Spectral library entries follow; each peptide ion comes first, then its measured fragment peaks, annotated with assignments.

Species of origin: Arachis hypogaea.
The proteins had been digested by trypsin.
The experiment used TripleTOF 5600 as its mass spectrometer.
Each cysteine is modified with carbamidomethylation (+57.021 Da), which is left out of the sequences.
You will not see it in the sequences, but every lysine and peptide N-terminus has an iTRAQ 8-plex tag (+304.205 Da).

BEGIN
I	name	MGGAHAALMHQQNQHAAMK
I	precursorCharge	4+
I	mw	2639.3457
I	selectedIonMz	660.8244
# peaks
1) 110.071=1000 = imm(H)
2) 136.077=289
3) 137.078=111
4) 141.105=104
5) 143.100=169
6) 145.098=120
7) 147.109=112
8) 161.112=96
9) 163.104=136
10) 169.099=96
11) 175.122=123
12) 201.182=601
13) 203.184=241
14) 205.190=161
15) 219.184=104
16) 219.197=251
17) 262.130=112
18) 266.126=101 = int(GAH)
19) 305.208=195
20) 323.192=99
21) 323.214=136
22) 415.203=107
23) 436.235=157
24) 451.305=250
25) 451.325=177 = y1
26) 493.261=112
27) 507.265=321
28) 507.288=88 = b8++
29) 519.311=75
30) 550.298=289 = b3
31) 565.352=85
32) 582.354=121 = y2
33) 591.285=85
34) 593.320=104
35) 593.343=96
36) 594.320=145
37) 621.320=389
38) 621.350=337
39) 622.345=133
40) 633.284=93
41) 650.410=74
42) 651.312=88
43) 652.327=171
44) 653.398=163 = y3
45) 665.331=145
46) 702.369=74
47) 730.393=181
48) 736.400=82
49) 758.382=519 = b5
50) 764.402=141
51) 780.377=75
52) 821.428=313
53) 823.400=131
54) 829.438=129 = b6
55) 864.471=123
56) 892.456=265
57) 892.494=80
58) 894.407=96
59) 894.445=153
60) 900.452=313 = b7
61) 991.489=203
62) 1014.548=105
63) 1088.546=254
64) 1144.589=85 = b9
END
Estimated confidence: very strong, 99%

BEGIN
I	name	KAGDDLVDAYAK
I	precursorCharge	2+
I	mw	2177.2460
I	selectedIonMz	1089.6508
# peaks
1) 143.100=288
2) 163.108=283
3) 201.184=507
4) 203.181=377
5) 219.194=533
6) 221.191=340
7) 451.315=666 = y1
8) 522.358=499 = y2
9) 548.318=340
10) 685.414=190 = y3
11) 716.460=189
12) 736.504=405
13) 737.508=1000 = b1
14) 746.923=189
15) 747.409=387 = b9++
16) 756.441=665 = y4
17) 808.554=384 = b2
18) 828.935=288 = b10++
19) 842.496=189
20) 882.548=189
21) 980.531=696
22) 980.580=622 = b4
23) 1080.617=717 = prec-H2O++
24) 1094.582=379
25) 1118.566=190
26) 1281.697=189
27) 1370.692=189 = y10
28) 1404.743=189
29) 1421.757=189
30) 1422.821=472 = b8
31) 1423.804=283
32) 1441.743=568 = y11
33) 1493.775=189
34) 1956.046=472
END
Estimated confidence: very strong, 99%

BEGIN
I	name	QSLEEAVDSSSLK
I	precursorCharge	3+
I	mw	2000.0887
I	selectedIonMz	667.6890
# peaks
1) 110.071=145
2) 136.075=252
3) 141.097=204
4) 143.098=130
5) 163.101=180
6) 173.126=110
7) 175.118=156
8) 188.112=106
9) 201.180=386
10) 203.178=119
11) 219.187=168
12) 227.104=107
13) 245.081=123
14) 305.198=147
15) 305.213=195 = intact tag
16) 323.214=99
17) 362.231=156
18) 364.213=96
19) 420.238=102
20) 433.255=159
21) 433.273=156 = b1
22) 446.239=119
23) 447.313=98
24) 450.312=95
25) 451.312=736 = y1
26) 451.330=229
27) 475.298=96
28) 475.328=277
29) 510.319=289
30) 520.302=228 = b2
31) 523.354=185
32) 549.336=119
33) 564.383=142
34) 567.337=1000
35) 567.357=205
36) 588.399=325
37) 633.375=144
38) 633.397=120 = b3
39) 651.405=210
40) 651.444=205 = y3
41) 659.439=312
42) 680.417=296
43) 682.314=95
44) 719.391=107
45) 730.478=162
46) 738.451=102
47) 762.408=276
48) 762.439=96 = b4
49) 781.477=93
50) 838.477=99
51) 845.402=95
52) 845.490=268
53) 891.468=340 = b5
54) 940.529=144 = y6
55) 962.492=144
56) 962.518=312 = b6
57) 974.551=96
58) 975.530=107
59) 1030.543=111
60) 1043.543=99
61) 1061.550=192
62) 1144.617=108
63) 1303.645=95
64) 1387.775=95
END
Estimated confidence: very strong, 99%

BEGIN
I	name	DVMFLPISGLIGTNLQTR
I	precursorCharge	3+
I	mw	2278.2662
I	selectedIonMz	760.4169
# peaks
1) 136.074=97
2) 143.106=103
3) 158.092=76 = y1-NH3
4) 175.118=146 = y1
5) 183.148=207 = int(LP-CO)
6) 201.179=145
7) 211.137=68
8) 211.146=160 = int(LP)
9) 219.193=82
10) 255.112=68
11) 258.148=98 = int(ISG)
12) 259.093=82
13) 276.169=125 = y2
14) 280.166=114 = int(PIS-H2O)
15) 298.178=96 = int(PIS)
16) 305.215=96 = intact tag
17) 337.179=74
18) 340.190=68
19) 355.204=96
20) 369.188=69
21) 370.178=68
22) 386.205=90 = y7-H2O++
23) 387.191=82 = y3-NH3
24) 404.228=84 = y3
25) 404.282=70
26) 420.220=229
27) 420.233=471 = b1
28) 420.251=196
29) 440.283=93
30) 451.320=68
31) 519.298=440
32) 519.318=193 = b2
33) 614.331=70 = y5-NH3
34) 622.355=89 = a3
35) 631.352=75 = y5
36) 650.344=990 = b3
37) 732.433=89
38) 769.415=205
39) 771.411=109 = y7-H2O
40) 789.381=142
41) 789.400=562
42) 789.428=676 = y7
43) 789.452=215
44) 797.374=312
45) 797.407=1000 = b4
46) 797.443=148
47) 798.435=152
48) 882.488=123
49) 902.462=166
50) 902.488=199
51) 902.512=317 = y8
52) 902.544=89
53) 909.486=68
54) 910.468=460
55) 910.494=732 = b5
56) 910.533=124
57) 1072.573=70
58) 1072.627=123 = y10
59) 1159.611=209
60) 1159.648=172 = y11
61) 1159.684=103
62) 1272.694=75
63) 1369.765=172 = y13
64) 1369.830=91
END
Estimated confidence: very strong, 99%